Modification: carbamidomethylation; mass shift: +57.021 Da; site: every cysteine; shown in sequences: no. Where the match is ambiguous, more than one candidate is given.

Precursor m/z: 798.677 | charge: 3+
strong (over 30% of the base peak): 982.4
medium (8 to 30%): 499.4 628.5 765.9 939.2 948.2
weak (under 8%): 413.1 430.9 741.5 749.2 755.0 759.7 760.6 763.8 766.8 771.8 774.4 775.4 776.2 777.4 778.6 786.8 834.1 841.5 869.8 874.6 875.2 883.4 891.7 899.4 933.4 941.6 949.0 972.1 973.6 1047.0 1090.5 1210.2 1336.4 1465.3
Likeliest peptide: (ac)-ATSEPAES(ph)DAEWEQLEPVQR
Certainty: 98%
Molecular formula: C98H149N26O42P
Calculated mass: 2393.0060 Da
Bonds covered: 6 of 19
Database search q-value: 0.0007
Protein match: Zinc finger protein 37 (Zfp37, Q6P3Z4)
Residues: 2-21
Protein's organism: Mus musculus
Residues the ladder does not order: A1-T2, S3-E4, P5-E7, S8-Q14, P17-R20
Annotated peaks: {"y4": 499.4, "y5": 628.5, "y6": 741.5, "y13++": 834.1, "y16++": 982.4, "y18++": 1090.5, "y16-H3PO4++": 933.4, "b14-H3PO4++": 778.6, "b16-H3PO4++": 899.4, "b16-H2O++": 939.2, "b17-H3PO4++": 948.2, "p-H3PO4+++": 765.9}

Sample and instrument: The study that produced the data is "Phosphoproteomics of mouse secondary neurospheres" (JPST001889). Source organism: Mus musculus. Sample conditions: material: secondary neurospheres (neural stem cells). The digesting enzyme was trypsin. The experiment used LTQ Orbitrap as its mass spectrometer. Expect fragment mass errors of up to 0.5 m/z.